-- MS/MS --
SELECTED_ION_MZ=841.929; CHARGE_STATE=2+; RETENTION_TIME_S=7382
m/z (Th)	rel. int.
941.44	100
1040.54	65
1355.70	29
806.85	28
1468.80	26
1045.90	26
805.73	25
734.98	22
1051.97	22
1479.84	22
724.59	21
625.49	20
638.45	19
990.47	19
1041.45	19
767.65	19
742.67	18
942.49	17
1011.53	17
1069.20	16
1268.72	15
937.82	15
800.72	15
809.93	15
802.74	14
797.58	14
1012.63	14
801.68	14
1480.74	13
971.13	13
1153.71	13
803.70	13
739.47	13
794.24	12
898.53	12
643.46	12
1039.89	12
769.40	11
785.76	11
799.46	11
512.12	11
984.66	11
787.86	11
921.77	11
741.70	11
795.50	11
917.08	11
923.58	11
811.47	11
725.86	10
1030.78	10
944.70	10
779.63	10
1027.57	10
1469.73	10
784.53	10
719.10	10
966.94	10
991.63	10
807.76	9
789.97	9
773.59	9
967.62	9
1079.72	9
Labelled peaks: 638.45 [y5+], 739.47 [y6+ +T], 941.44 [y8+ +DS], 1040.54 [y9+ +V], 1153.71 [y10+ +L], 1268.72 [y11+ +D], 1355.70 [y12+ +S], 1468.80 [y13+ +L], 734.98 [y13++], 643.46 [b6+], 742.67 [b7+ +V], 944.70 [b9+ +DS], 625.49 [b6-H2O+], 724.59 [b7-H2O+], 1027.57 [b10-H2O+], 942.49 [y8+ M+1], 1041.45 [y9+ M+1], 1469.73 [y13+ M+1]
Possible identities: {"TILSDLVDSTGD(cam)YVK": "65%"}
Neutral mass: 1681.843 Da

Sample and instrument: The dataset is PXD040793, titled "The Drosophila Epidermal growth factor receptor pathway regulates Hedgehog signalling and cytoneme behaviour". The analysed material came from Drosophila melanogaster. Protease: trypsin. Recorded with CID fragmentation (instrument: LTQ Orbitrap Velos). Low-resolution MS/MS; allow 0.5 m/z on fragment masses.